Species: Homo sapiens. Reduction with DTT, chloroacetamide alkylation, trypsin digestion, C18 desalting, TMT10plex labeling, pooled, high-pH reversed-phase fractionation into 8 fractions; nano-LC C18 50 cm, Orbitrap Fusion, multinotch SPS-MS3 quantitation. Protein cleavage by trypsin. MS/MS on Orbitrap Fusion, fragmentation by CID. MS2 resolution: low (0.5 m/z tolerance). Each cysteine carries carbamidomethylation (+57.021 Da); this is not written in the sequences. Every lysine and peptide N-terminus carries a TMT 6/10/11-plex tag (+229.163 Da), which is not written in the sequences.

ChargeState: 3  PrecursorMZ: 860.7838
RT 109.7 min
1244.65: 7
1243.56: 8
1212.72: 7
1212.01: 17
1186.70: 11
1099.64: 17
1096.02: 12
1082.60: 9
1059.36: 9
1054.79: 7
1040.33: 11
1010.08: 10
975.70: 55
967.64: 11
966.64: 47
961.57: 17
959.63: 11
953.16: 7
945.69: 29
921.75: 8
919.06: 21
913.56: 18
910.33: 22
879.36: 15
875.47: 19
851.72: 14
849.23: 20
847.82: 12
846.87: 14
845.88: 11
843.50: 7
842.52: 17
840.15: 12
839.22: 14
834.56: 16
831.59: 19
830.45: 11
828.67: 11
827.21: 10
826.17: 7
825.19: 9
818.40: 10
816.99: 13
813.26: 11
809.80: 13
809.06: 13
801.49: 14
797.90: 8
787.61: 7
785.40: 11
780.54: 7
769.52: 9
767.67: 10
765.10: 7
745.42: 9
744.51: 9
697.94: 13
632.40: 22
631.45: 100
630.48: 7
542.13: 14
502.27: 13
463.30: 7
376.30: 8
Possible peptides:
  SNAPWQWSGPASHNSLPASK 0.99
Modified residues: only the fixed ones
Monoisotopic mass: 2579.3287 Da
Mass error: +0.4 ppm
Intensity explained: 49%
Bonds covered: 12 of 19
Observed mass: 2579.330 Da
Residues whose order the peaks leave open: S1-A3, P4-W5, G9-S12, P17-A18
Assignments: 376.30 = y1; 463.30 = y2; 631.45 = y4; 744.51 = y5; 831.59 = y6; 945.69 = y7; 542.13 = y8²⁺; 834.56 = y14²⁺; 1040.33 = y17²⁺; 502.27 = b3; 785.40 = b5; 913.56 = b6; 1099.64 = b7; 1186.70 = b8; 818.40 = b13²⁺; 875.47 = b14²⁺; 919.06 = b15²⁺; 975.70 = b16²⁺; 966.64 = b16-H2O²⁺; 1082.60 = y8 or b7-NH3; 632.40 = y4 isotope